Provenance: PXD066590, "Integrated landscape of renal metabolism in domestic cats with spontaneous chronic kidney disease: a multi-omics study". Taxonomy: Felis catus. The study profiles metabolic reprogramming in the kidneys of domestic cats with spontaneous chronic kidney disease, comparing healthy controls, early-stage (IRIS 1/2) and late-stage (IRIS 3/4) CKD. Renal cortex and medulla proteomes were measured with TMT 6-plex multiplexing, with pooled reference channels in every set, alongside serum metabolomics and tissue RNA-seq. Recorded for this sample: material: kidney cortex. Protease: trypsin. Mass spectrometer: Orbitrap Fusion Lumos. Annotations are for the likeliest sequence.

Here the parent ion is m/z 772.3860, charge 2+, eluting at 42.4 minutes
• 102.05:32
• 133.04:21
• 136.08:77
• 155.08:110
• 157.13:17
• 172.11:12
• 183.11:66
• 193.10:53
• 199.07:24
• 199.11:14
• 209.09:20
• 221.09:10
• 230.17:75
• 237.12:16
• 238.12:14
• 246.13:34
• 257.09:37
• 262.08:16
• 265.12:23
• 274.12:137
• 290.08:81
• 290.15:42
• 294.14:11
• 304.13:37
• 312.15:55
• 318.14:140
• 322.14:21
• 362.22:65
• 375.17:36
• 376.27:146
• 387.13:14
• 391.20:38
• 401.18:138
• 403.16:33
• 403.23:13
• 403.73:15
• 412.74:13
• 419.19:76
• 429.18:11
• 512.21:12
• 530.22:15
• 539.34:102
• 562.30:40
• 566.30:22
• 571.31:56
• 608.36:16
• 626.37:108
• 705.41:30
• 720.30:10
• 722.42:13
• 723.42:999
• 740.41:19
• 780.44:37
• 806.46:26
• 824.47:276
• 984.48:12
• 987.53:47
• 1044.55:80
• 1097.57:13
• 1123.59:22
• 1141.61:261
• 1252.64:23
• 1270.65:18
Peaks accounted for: {"y1": 376.27, "y2": 539.34, "y3": 626.37, "y4": 723.42, "y5": 824.47, "y5²⁺": 412.74, "y6": 987.53, "y7": 1044.55, "y8": 1141.61, "y8²⁺": 571.31, "y9": 1270.65, "b2": 274.12, "b3": 403.16, "b6": 720.30, "y3-H2O": 608.36, "y4-H2O": 705.41, "y5-H2O": 806.46, "y5-H2O²⁺": 403.73, "y8-H2O": 1123.59, "y8-H2O²⁺": 562.30, "y9-H2O": 1252.64, "a2": 246.13, "a3": 375.17, "int(PG)": 155.08, "int(GY-CO)": 193.10, "int(TP)": 199.11, "int(GY)": 221.09, "int(YT-CO)": 237.12, "int(C[+57.0215]E-CO)": 262.08, "int(YT)": 265.12, "int(C[+57.0215]E)": 290.08, "int(GYT-H2O)": 304.13, "int(PGY)": 318.14, "int(GYT)": 322.14, "int(C[+57.0215]EP)": 387.13, "int(PGYT)": 419.19, "imm E": 102.05, "imm C(cam)": 133.04, "imm Y": 136.08, "tag ion": 230.17}
Candidates, best first: {"IC[+57.0215]EPGYTPSYK[+229.1629]": "confident"}
Chemical formula: C67[13C]4H107N14[15N]O21S | Calculated monoisotopic mass: 1542.7591 Da | Matched intensity: 83% | Bond coverage: 9 of 10 | Protein: Cathepsin B (CTSB, A0ABI7WT34) | Residues: 210-220 | Observed mass: 1542.757 Da